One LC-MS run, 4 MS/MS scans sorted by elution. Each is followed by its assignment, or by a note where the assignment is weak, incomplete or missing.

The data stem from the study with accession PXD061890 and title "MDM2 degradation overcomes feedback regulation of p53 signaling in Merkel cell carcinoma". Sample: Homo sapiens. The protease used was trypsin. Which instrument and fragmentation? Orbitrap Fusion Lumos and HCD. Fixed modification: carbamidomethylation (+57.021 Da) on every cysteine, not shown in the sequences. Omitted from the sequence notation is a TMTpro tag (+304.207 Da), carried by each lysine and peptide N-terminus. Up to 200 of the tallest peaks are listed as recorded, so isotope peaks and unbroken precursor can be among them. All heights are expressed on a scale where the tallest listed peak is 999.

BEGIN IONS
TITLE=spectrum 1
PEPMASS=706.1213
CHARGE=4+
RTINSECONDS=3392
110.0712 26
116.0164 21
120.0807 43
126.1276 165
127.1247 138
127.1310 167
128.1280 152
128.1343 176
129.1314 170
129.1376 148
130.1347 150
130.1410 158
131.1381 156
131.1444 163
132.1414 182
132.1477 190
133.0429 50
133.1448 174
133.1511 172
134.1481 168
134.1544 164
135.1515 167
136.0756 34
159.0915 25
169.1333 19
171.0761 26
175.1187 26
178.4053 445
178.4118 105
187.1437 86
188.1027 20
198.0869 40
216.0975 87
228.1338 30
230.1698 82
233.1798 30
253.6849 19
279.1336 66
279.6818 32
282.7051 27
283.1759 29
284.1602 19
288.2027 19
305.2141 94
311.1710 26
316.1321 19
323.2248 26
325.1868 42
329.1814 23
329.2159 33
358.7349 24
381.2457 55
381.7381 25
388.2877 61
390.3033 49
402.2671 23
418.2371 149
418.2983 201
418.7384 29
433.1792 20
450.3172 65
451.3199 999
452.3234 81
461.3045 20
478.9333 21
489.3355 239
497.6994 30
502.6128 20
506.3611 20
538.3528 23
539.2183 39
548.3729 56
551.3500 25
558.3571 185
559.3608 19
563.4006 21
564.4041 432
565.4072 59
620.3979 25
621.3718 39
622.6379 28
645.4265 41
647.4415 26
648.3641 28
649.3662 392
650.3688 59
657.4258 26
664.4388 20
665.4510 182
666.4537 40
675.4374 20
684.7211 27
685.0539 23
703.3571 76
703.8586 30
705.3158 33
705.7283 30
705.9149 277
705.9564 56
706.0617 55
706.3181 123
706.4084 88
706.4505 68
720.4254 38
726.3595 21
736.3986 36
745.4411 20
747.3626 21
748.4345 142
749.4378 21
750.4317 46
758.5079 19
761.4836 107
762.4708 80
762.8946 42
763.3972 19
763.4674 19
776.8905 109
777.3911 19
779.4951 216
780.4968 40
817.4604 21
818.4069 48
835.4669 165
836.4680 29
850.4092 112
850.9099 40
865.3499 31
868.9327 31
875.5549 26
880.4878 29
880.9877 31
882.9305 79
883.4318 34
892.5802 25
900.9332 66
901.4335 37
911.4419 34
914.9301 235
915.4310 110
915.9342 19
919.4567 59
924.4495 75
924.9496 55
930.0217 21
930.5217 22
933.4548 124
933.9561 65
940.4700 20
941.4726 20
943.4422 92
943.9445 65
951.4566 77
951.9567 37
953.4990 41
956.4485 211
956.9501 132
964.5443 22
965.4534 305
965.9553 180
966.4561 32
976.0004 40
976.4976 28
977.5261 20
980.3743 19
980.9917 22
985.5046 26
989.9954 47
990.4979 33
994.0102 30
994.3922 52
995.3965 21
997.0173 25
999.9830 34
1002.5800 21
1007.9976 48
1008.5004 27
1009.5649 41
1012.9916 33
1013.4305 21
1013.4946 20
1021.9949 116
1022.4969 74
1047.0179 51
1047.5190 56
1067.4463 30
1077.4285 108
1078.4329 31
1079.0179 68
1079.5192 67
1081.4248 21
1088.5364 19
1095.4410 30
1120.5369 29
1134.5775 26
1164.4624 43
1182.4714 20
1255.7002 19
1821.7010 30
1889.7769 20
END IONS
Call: IACVSPSDRDFM[+15.9949]ETLNTLK (prob. 99%)
Modified residues: oxidation on M12
Interpreted peaks: {"451.3199": "y1", "564.4041": "y2", "649.3662": "b3", "965.4534": "b14++", "489.3355": "b2", "914.9301": "b13++", "779.4951": "y4", "956.4485": "b14-H2O++", "418.2983": "b1", "132.1477": "reporter", "665.4510": "y3", "132.1414": "reporter", "965.9553": "b14++ 13C", "128.1343": "reporter", "133.1448": "reporter", "133.1511": "reporter", "129.1314": "reporter", "134.1481": "reporter", "135.1515": "reporter", "127.1310": "reporter", "835.4669": "b5", "126.1276": "reporter", "134.1544": "reporter", "131.1444": "reporter", "130.1410": "reporter", "131.1381": "reporter", "128.1280": "reporter", "130.1347": "reporter", "129.1376": "reporter", "748.4345": "b4", "127.1247": "reporter", "956.9501": "b14-H2O++ 13C", "1021.9949": "b15++", "850.4092": "b12++", "915.4310": "b13++ 13C", "776.8905": "b11++", "761.4836": "y4-H2O", "305.2141": "cleaved tag", "216.0975": "int NT", "452.3234": "y1 13C", "762.4708": "y4-NH3", "703.3571": "b10++", "1022.4969": "b15++ 13C", "1079.0179": "b16++", "1079.5192": "b16++ 13C", "565.4072": "y2 13C", "650.3688": "b3 13C", "381.2457": "y4-H2O++", "133.0429": "Imm-C(cam)", "390.3033": "a1", "120.0807": "Imm-F", "666.4537": "y3 13C", "198.0869": "int NT-H2O", "850.9099": "b12++ 13C", "780.4968": "y4 13C", "621.3718": "a3", "1012.9916": "b15-H2O++", "966.4561": "b14++ 13C2", "228.1338": "int LN", "703.8586": "b10++ 13C", "994.0102": "y14++", "836.4680": "b5 13C", "1120.5369": "b17-H2O++", "282.7051": "y2++", "1134.5775": "b8", "647.4415": "y3-H2O", "985.5046": "y14-NH3++", "875.5549": "y5-NH3", "311.1710": "int TLN-H2O", "892.5802": "y5", "381.7381": "y4-NH3++", "329.1814": "int TLN", "817.4604": "b5-H2O", "749.4378": "b4 13C", "188.1027": "int NT-CO", "1013.4946": "b15-H2O++ 13C", "763.4674": "y4-NH3 13C", "777.3911": "b11++ 13C", "915.9342": "b13++ 13C2", "284.1602": "int VSP"}

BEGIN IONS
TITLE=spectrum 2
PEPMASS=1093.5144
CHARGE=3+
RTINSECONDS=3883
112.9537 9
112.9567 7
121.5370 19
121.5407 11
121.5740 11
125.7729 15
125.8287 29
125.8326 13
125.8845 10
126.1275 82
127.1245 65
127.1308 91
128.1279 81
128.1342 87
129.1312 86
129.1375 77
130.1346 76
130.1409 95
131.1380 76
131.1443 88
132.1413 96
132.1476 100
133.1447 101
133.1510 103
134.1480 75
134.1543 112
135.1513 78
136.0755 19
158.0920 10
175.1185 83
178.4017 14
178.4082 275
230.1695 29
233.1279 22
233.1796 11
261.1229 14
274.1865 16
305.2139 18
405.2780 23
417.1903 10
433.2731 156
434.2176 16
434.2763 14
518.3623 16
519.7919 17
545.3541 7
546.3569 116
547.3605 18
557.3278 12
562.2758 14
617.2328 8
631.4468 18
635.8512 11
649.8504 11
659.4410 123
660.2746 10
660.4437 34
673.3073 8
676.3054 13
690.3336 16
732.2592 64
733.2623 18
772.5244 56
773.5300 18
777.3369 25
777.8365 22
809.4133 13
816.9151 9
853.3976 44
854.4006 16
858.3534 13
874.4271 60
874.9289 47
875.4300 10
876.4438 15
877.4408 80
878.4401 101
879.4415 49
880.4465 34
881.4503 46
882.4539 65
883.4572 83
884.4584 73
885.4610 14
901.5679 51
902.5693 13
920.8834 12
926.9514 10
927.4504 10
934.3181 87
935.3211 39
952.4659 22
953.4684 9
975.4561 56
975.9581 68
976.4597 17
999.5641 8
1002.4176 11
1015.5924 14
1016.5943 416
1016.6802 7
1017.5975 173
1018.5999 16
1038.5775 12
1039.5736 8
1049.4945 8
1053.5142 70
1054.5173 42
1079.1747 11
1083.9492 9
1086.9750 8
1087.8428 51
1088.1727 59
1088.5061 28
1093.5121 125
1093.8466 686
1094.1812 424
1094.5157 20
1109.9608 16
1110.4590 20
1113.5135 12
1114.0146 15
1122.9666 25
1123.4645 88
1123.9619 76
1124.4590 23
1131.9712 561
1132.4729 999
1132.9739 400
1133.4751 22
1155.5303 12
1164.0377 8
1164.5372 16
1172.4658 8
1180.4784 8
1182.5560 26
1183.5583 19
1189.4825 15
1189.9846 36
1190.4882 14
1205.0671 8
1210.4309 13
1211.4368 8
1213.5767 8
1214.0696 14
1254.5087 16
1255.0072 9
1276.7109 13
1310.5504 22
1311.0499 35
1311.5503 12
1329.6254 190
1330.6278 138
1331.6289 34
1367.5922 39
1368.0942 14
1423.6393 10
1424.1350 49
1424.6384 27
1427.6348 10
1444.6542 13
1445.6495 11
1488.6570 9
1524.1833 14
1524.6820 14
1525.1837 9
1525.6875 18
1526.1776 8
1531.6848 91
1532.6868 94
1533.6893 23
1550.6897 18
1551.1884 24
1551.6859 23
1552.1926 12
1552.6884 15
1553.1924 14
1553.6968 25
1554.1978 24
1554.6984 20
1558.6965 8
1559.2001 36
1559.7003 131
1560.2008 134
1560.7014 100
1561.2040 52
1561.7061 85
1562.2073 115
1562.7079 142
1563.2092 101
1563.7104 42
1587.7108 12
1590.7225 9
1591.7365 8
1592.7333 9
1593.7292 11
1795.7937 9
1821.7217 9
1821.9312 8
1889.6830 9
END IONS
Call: unidentified

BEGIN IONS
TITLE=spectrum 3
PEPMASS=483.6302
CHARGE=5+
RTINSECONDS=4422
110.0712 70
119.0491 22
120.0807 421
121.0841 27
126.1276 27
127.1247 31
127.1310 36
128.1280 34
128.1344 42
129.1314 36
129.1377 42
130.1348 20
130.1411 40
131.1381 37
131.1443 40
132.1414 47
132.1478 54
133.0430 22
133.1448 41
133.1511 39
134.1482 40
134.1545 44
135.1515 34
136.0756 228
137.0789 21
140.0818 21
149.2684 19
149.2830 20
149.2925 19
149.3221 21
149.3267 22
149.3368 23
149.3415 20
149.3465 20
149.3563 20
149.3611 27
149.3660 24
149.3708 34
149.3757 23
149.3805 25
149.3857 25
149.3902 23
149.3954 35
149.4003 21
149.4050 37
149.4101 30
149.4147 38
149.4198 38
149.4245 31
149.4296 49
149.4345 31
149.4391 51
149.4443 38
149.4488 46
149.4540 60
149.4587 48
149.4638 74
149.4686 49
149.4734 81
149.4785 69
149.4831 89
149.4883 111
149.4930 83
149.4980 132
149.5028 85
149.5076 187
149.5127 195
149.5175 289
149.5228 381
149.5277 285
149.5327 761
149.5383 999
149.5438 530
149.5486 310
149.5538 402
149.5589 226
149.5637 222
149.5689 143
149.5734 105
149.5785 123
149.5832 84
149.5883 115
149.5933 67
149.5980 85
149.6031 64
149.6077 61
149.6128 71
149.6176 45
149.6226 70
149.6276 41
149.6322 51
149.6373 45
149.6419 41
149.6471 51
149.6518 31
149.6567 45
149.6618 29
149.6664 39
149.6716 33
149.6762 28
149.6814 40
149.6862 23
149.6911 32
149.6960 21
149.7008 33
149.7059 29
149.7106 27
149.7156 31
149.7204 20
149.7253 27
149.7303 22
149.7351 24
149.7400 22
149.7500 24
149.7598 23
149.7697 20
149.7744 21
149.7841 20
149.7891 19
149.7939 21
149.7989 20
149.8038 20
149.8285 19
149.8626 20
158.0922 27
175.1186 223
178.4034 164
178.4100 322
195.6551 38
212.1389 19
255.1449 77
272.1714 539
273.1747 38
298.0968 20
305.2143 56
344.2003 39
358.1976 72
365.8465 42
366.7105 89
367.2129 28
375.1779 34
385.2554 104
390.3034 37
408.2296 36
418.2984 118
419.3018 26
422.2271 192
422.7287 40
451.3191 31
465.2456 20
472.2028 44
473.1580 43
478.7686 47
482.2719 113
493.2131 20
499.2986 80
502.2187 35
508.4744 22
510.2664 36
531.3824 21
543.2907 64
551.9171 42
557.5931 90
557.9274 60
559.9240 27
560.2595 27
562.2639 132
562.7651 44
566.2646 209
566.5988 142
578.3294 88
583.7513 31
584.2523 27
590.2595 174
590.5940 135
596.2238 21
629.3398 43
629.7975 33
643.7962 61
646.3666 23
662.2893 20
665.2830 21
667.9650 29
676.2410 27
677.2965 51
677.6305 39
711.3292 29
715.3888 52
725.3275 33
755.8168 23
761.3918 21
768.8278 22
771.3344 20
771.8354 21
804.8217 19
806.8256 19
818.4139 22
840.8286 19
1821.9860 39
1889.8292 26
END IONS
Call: ICHQIEYYFGDFNLPR, carrying a calcium ion in place of two protons (+37.947 Da) at an undetermined site (prob. 90%)
Interpreted peaks: {"272.1714": "y2", "120.0807": "Imm-F", "136.0756": "Imm-Y", "175.1186": "y1", "422.2271": "b4++", "562.2639": "b6++", "418.2984": "b1", "385.2554": "y3", "578.3294": "b2", "499.2986": "y4", "255.1449": "y2-NH3", "358.1976": "b3++", "110.0712": "Imm-H", "643.7962": "b7++", "305.2143": "cleaved tag", "132.1478": "reporter", "715.3888": "b3", "132.1414": "reporter", "478.7686": "b5++", "134.1545": "reporter", "562.7651": "b6++ 13C", "629.3398": "y5-NH3", "129.1377": "reporter", "128.1344": "reporter", "133.1448": "reporter", "134.1482": "reporter", "130.1411": "reporter", "422.7287": "b4++ 13C", "131.1443": "reporter", "133.1511": "reporter", "273.1747": "y2 13C", "390.3034": "a1", "131.1381": "reporter", "129.1314": "reporter", "127.1310": "reporter", "128.1280": "reporter", "135.1515": "reporter", "725.3275": "b8++", "127.1247": "reporter", "126.1276": "reporter", "121.0841": "Imm-F 13C", "158.0922": "y1-NH3", "419.3018": "b1 13C", "646.3666": "y5", "133.0430": "Imm-C(cam)", "818.4139": "y7", "137.0789": "Imm-Y 13C", "761.3918": "y6", "130.1348": "reporter"}

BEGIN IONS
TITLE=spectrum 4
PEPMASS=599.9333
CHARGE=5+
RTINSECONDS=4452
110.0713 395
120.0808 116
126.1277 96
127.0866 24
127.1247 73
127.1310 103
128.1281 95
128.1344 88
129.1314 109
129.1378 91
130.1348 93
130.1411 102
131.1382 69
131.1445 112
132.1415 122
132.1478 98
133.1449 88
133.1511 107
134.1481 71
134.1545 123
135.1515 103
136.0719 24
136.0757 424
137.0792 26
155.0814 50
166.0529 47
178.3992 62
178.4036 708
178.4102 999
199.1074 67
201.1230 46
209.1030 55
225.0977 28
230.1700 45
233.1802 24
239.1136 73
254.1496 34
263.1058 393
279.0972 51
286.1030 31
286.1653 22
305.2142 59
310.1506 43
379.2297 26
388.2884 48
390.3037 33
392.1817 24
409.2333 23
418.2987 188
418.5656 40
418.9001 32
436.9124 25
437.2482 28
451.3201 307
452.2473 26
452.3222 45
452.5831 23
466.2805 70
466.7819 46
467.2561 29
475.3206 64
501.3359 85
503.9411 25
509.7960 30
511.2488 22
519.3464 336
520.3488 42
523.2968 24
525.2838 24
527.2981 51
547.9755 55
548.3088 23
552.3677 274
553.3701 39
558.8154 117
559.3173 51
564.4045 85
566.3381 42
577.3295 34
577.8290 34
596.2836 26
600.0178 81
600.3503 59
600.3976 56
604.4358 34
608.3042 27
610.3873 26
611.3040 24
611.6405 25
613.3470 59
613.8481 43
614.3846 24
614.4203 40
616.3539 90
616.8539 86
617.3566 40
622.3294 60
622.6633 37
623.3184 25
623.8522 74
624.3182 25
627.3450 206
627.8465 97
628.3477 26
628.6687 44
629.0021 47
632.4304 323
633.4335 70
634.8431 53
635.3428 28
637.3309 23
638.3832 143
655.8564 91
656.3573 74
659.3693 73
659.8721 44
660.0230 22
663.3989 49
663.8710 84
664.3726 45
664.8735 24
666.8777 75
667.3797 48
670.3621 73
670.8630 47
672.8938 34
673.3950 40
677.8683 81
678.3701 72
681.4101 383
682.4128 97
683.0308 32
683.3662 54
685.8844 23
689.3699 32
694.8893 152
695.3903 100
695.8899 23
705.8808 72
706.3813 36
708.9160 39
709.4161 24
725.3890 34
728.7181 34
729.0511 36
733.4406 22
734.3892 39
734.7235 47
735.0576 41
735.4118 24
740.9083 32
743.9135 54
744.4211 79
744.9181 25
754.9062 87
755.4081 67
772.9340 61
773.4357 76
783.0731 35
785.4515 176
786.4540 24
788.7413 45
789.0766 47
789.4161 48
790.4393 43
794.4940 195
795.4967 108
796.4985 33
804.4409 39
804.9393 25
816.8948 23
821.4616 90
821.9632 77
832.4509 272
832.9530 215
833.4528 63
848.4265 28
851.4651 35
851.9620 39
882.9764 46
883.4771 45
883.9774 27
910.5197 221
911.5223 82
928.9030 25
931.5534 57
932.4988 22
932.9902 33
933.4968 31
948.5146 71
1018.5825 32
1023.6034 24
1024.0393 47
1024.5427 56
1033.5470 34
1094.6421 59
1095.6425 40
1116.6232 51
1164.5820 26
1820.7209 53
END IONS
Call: unidentified